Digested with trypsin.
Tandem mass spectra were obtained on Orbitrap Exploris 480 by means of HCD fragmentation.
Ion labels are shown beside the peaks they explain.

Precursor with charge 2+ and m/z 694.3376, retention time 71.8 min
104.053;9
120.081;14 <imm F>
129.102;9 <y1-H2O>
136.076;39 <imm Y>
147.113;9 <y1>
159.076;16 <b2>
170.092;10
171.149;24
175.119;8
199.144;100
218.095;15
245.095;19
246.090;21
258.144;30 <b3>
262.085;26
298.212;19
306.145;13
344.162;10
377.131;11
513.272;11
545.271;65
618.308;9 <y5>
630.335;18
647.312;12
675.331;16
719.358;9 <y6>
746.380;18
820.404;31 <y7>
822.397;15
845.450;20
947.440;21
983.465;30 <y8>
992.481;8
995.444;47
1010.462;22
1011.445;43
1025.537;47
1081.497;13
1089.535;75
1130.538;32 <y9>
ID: TGVFYTTDDIQK
Match confidence: 99%
Competing matches: none in contention
Modifications: none; Precursor mass error: -4.4 ppm; Intensity explained: 24%; Cleavages seen: 7 of 11; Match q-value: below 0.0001; From protein: Prevent-host-death protein (RL1268, Q1MJU6); Species: Rhizobium johnstonii; Order not shown by the fragments: T1-G2, D8-Q11
Probable second peptide in the scan: AAYAGMFGPTTGDK, charge 2, m/z 693.82; its peaks: b3 306.145, y7 675.331, y8 822.397, y10 1010.462, y11 1081.497